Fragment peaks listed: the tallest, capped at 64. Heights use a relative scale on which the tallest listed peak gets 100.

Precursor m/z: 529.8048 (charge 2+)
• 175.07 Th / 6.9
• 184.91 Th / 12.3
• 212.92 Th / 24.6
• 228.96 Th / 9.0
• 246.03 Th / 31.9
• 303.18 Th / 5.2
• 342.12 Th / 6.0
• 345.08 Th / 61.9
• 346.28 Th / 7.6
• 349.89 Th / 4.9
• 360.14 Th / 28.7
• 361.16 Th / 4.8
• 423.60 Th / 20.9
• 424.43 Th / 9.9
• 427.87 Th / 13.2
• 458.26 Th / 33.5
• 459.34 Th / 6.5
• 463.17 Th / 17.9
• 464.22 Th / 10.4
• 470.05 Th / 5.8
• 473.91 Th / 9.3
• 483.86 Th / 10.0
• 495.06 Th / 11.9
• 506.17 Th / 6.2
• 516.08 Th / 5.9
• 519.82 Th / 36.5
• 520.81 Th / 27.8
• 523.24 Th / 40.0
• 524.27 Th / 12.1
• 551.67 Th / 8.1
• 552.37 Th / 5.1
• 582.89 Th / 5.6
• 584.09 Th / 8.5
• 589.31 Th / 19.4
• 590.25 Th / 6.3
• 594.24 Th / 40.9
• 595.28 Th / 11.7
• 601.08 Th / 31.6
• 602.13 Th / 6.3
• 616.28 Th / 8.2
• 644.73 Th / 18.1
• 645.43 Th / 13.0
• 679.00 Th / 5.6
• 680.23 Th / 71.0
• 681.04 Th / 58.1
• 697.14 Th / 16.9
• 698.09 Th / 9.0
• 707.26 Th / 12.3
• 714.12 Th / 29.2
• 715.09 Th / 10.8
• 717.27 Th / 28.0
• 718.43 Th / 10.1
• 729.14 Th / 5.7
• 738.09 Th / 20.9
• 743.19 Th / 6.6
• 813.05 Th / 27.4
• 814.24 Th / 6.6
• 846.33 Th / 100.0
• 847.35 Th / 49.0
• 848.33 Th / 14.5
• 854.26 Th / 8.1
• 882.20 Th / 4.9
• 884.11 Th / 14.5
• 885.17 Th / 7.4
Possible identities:
1. LVEQMLVAR (low, 50%)
2. LVEQMIVAR (low, 50%)
The I/L forms fit the peaks equally well.
Peak annotations, assuming the first: 846.33 [y7+]; 345.08 [y3+]; 847.35 [y7+ isotope]; 458.26 [y4+]; 246.03 [y2+]; 601.08 [b5+]; 714.12 [b6+]; 717.27 [y6+]; 212.92 [b2+]; 423.60 [y7++]; 589.31 [y5+]; 697.14 [b6-NH3+]; 184.91 [a2+]; 715.09 [b6+ isotope]; 718.43 [y6+ isotope]; 698.09 [b6-NH3+ isotope]; 228.96 [y2-NH3+]; 584.09 [b5-NH3+]; 175.07 [y1+]; 459.34 [y4+ isotope]; 602.13 [b5+ isotope]; 590.25 [y5+ isotope]; 342.12 [b3+]; 470.05 [b4+]

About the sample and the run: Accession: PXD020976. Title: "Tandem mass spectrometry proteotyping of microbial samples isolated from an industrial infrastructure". Proteins were proteolysed with trypsin. Instrument of acquisition: LTQ Orbitrap. Low-resolution MS/MS; allow 0.5 m/z on fragment masses.